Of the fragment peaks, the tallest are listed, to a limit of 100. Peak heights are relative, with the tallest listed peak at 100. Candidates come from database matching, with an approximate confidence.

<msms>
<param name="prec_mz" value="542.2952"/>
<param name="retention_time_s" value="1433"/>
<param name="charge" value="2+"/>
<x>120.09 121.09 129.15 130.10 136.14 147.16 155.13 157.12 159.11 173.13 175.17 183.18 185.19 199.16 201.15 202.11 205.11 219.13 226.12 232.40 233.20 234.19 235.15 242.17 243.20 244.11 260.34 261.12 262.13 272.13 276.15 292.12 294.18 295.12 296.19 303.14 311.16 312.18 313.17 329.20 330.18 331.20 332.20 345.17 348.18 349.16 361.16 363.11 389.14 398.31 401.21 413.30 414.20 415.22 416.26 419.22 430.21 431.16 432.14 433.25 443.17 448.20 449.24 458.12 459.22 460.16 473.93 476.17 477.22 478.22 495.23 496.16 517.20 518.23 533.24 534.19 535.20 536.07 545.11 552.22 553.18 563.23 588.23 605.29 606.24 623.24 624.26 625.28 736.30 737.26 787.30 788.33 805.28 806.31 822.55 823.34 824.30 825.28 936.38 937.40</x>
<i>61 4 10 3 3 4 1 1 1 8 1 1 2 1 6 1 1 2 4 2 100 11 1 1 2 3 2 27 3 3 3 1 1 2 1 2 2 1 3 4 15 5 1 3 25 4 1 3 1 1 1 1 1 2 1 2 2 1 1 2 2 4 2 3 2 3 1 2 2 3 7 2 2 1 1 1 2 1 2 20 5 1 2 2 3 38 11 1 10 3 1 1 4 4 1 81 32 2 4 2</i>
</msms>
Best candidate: FISIAGFSNK (prob. 99%)
Mods: none
Calculated monoisotopic mass: 1082.5760 Da
Precursor error: -0.2 ppm
Share of listed intensity explained: 64%
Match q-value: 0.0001
Protein: THO complex subunit 6 (thoc6, Q9VTV1)
Observed mass: 1082.576 Da
Residues the ladder does not order: S3-I4, F7-N9
Assignments: [(129.15, "y(1)-H2O"), (147.16, "y(1)"), (233.20, "a(2)"), (261.12, "y(2) or b(2)"), (330.18, "b(3)-H2O or y(3)-H2O"), (348.18, "b(3) or y(3)"), (443.17, "b(4)-H2O"), (477.22, "y(4)-H2O"), (478.22, "y(4)-NH3"), (495.23, "y(4)"), (496.16, "y(4) iso1"), (535.20, "y(5)-NH3"), (552.22, "y(5)"), (553.18, "y(5) iso1"), (605.29, "y(6)-H2O"), (606.24, "y(6)-NH3"), (623.24, "y(6)"), (624.26, "y(6) iso1"), (736.30, "y(7) or b(7)"), (823.34, "y(8)"), (824.30, "y(8) iso1"), (936.38, "y(9)"), (937.40, "b(9)")]

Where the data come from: The study covers Drosophila melanogaster and Homo sapiens. The study identifies INTS13 germline variants in families with an oral-facial-digital ciliopathy and tests how they affect Integrator complex assembly. These runs are affinity pull-downs from nuclear extracts of S2 cells expressing tagged wild-type INTS13, the two patient-derived INTS13 variants, or INTS15, compared with control pull-downs, to identify co-purifying Integrator subunits. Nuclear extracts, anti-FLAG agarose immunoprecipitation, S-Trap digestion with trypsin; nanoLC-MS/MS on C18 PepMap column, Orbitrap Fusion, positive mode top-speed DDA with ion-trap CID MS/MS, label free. Sample details: strain: S2. The proteins were cleaved with trypsin. Which instrument? Orbitrap Fusion. Fragment tolerance: 0.5 m/z.